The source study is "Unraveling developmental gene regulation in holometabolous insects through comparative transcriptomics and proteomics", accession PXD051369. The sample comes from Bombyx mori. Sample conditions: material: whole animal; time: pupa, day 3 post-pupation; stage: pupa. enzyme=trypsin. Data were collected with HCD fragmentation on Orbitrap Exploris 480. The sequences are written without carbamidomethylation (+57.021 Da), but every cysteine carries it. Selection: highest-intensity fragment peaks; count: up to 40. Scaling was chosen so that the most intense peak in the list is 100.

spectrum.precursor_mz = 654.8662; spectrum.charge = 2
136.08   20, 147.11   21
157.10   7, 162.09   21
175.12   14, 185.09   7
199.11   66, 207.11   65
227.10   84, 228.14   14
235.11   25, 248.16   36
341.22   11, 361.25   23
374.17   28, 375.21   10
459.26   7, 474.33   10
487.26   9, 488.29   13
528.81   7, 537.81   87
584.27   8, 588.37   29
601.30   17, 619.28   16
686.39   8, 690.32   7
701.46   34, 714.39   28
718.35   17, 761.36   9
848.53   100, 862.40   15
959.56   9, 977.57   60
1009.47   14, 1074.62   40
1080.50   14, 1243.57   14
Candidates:
1) FSPEFINILTK, 99%
Mods: none | Formula: C63H97N13O17 | Theoretical neutral mass: 1307.7125 Da | Bonds covered: 9 of 10 | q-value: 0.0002 | Residues whose order the peaks leave open: F1-S2
Peak identities: 147.11 is y1; 157.10 is int. SP-CO; 185.09 is int. SP; 199.11 is int. PE-CO; 207.11 is a2; 227.10 is int. PE; 235.11 is b2; 248.16 is y2; 341.22 is int. INI; 361.25 is y3; 374.17 is int. PEF; 474.33 is y4; 487.26 is int. PEFI; 488.29 is int. FINI; 528.81 is y9-H2O 2+; 537.81 is y9 2+; 588.37 is y5; 601.30 is int. PEFIN; 701.46 is y6; 714.39 is int. PEFINI; 848.53 is y7; 959.56 is y8-H2O; 977.57 is y8; 1074.62 is y9
Further peaks fit a co-eluting peptide: INGGMFVYAFTAACFHR (3+, m/z 654.64): 175.12 is y1; 228.14 is b2; 619.28 is y4; 690.32 is y5; 761.36 is y6; 862.40 is y7; 1009.47 is y8; 1080.50 is y9; 1243.57 is y10